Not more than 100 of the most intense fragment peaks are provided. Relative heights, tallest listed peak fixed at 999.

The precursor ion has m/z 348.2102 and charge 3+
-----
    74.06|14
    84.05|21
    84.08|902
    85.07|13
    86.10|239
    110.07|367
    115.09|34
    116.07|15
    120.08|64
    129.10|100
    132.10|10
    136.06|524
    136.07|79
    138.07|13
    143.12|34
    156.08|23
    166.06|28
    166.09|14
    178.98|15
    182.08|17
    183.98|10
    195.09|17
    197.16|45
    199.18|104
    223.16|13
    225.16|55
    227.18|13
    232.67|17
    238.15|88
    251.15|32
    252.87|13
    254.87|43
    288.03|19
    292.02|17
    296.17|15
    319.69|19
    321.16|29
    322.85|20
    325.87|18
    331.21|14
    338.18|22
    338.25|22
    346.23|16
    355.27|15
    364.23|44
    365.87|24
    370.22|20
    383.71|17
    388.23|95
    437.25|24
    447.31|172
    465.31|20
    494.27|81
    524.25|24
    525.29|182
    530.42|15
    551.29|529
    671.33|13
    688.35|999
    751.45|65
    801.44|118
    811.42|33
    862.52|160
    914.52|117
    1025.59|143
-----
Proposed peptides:
- KLIHGGVRY, almost certain, 99%
Elemental formula: C48H79N15O11 | Theoretical neutral mass: 1041.6083 Da | Explained intensity: 65% | Bonds covered: 8 of 8 | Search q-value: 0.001 | Protein's organism: Homo sapiens | Observed mass: 1041.609 Da | Order not shown by the fragments: none
Explained peaks: 84.08 (Imm-K-NH3), 86.10 (Imm-L/I), 110.07 (Imm-H), 136.07 (Imm-Y), 182.08 (y_1), 195.09 (int(HG)), 199.18 (int(LI-CO)), 223.16 (int(IH-CO)), 225.16 (b_2-NH3), 227.18 (int(LI)), 238.15 (b_4-NH3++), 251.15 (int(IH)), 321.16 (y_2-NH3), 338.18 (y_2), 338.25 (b_3-NH3), 355.27 (b_3), 364.23 (int(LIH)), 370.22 (int(GGVR)), 437.25 (y_3), 494.27 (y_4), 551.29 (y_5), 671.33 (y_6-NH3), 688.35 (y_6), 801.44 (y_7), 914.52 (y_8)

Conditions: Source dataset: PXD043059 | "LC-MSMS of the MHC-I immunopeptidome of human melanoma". Organism: Homo sapiens. The sample: extract: MHC class I immunoprecipitated peptides. Sample preparation did not include digestion with a protease. Instrument used: orbitrap.